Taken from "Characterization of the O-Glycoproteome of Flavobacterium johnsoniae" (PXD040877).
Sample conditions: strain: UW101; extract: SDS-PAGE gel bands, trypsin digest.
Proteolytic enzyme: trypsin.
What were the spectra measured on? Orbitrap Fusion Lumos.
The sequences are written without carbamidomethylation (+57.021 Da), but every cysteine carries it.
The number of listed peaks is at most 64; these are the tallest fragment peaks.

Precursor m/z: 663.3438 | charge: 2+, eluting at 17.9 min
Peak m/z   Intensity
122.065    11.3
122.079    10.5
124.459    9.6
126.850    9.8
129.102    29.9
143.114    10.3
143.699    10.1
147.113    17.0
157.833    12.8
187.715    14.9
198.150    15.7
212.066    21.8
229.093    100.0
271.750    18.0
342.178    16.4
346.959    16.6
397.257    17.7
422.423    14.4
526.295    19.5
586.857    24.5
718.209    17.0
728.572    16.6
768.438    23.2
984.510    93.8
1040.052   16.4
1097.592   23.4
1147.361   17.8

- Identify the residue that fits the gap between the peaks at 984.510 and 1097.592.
  Taking the difference yields 113.082, in agreement with leucine or isoleucine (L/I), residue mass 113.084.

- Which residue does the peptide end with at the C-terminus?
  Lysine, K.

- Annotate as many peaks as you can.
  147.113 [y1] | 397.257 [y3] | 526.295 [y4] | 768.438 [y6] | 984.510 [y8] | 1097.592 [y9] | 229.093 [b2] | 342.178 [b3] | 129.102 [y1-H2O] | 212.066 [b2-NH3]

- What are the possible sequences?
  NNITDNKEHLK (almost certain, 99%)

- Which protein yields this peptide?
  Bifunctional purine biosynthesis protein PurH (purH, A5FJX9), residues 371 to 381.

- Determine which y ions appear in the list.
  y1, y3, y4, y6, y8 and y9.